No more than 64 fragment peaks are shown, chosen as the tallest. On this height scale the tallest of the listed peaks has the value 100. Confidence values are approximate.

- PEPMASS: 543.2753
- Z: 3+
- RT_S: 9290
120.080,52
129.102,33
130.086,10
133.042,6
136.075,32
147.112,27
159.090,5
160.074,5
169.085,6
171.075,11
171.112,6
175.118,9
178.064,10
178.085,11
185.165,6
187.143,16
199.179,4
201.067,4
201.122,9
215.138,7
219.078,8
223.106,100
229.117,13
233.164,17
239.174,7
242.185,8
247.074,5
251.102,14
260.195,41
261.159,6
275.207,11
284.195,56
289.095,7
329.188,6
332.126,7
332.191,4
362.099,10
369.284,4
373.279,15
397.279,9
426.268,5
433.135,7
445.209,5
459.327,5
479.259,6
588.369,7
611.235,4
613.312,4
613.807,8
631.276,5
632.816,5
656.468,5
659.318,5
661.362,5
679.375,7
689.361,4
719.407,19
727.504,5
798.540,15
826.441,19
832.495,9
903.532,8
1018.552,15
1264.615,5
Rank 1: SYLN[Deamidated]MDAIMEAIKK (confidence 95%)
Mods: deamidation on N4
Chemical formula: C71H118N16O23S2
Calculated mass: 1626.7997 Da
Explained intensity: 42%
Species: Mus musculus
Observed mass: 1626.804 Da
Stretches of unproven order: S1-Y2, N4-M5, A11-I12
Annotation: y1-18 (129.102); y1-17 (130.086); imm(Y) (136.075); y1 (147.112); a2 (223.106); b2 (251.102); y2 (275.207); internal MEA (332.126); internal N[Deamidated]MD (362.099); internal N[Deamidated]MDA (433.135); internal AIME (445.209); y4 (459.327); y5 (588.369); y11^2+ (632.816); y12^2+ (689.361); y6 (719.407); y7 (832.495); y8 (903.532); y9 (1018.552); y11 (1264.615)

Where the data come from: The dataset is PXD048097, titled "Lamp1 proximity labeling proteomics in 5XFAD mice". Organism: Mus musculus. Sample details: treatment: proximity labeling with Lamp1 bait. Cleavage enzyme: trypsin. These are HCD spectra acquired on Q Exactive.